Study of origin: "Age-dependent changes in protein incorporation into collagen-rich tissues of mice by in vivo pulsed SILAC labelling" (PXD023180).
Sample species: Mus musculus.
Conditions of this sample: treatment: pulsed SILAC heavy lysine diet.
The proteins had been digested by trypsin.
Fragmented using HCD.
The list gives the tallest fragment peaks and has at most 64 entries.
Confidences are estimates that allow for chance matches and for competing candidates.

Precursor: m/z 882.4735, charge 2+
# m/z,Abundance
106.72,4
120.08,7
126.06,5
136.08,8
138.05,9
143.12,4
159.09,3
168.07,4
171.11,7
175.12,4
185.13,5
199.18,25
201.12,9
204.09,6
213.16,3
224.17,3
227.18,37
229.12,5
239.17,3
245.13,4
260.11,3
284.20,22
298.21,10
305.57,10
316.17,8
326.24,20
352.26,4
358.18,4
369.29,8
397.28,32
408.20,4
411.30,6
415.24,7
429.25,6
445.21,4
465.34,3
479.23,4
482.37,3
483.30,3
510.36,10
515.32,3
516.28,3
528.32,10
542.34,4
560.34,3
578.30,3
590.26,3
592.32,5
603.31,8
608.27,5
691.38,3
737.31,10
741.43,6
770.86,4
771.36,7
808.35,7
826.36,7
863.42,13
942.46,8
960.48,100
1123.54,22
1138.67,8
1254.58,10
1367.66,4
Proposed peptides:
1) LIVALMYPPYSYEAK(+6) - near certain
Theoretical neutral mass: 1762.9311 Da; Share of listed intensity explained: 70%; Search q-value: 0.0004; Species: Mus musculus; Precursor neutral mass: 1762.932 Da
Fragment ions: 136.08 = Y immonium; 143.12 = int(VA-CO); 171.11 = int(VA); 185.13 = int(AL); 199.18 = a2; 213.16 = int(IV); 224.17 = y2; 227.18 = b2; 245.13 = int(LM); 284.20 = int(IVA); 316.17 = int(ALM); 326.24 = b3; 358.18 = int(YPP); 369.29 = a4; 397.28 = b4; 408.20 = int(LMY); 415.24 = int(VALM); 445.21 = int(PPYS); 479.23 = int(ALMY); 482.37 = a5; 510.36 = b5; 516.28 = y4; 603.31 = y5; 608.27 = int(PPYSY); 737.31 = int(PPYSYE); 863.42 = y7; 942.46 = y8-H2O; 960.48 = y8; 1123.54 = y9; 1254.58 = y10; 1367.66 = y11